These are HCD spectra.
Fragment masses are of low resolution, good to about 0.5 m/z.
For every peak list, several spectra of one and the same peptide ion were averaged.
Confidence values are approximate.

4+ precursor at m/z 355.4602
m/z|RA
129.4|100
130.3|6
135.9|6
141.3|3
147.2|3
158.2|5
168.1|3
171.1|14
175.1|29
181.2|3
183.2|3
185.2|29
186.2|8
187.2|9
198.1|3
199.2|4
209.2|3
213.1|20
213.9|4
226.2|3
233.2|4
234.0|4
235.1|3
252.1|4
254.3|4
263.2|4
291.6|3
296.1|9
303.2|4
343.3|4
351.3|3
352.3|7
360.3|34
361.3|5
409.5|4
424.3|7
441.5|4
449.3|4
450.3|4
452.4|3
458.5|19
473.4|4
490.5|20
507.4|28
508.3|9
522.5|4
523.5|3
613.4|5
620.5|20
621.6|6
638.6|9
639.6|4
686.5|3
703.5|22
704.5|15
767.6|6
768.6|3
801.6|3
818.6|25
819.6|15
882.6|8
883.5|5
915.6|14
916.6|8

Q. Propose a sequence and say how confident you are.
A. LVVKPDM(+15.99)LFGKR
Certainty: secure

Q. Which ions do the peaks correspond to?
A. y3 360.3; a2 185.2; y1 175.1; y4 507.4; y8^2+ 490.5; y5 620.5; b2 213.1; y4 isotope 508.3; y7 882.6; y6 767.6; y5 isotope 621.6; y3 isotope 361.3; y1-17 158.2; y7 isotope 883.5; y2 303.2; y6 isotope 768.6

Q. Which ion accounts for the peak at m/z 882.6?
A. At m/z 882.6: y7, corresponding to the last 7 residues (DMLFGKR), charge 1+.

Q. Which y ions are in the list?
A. y1, y2, y3, y4, y5, y6, y7 and y8.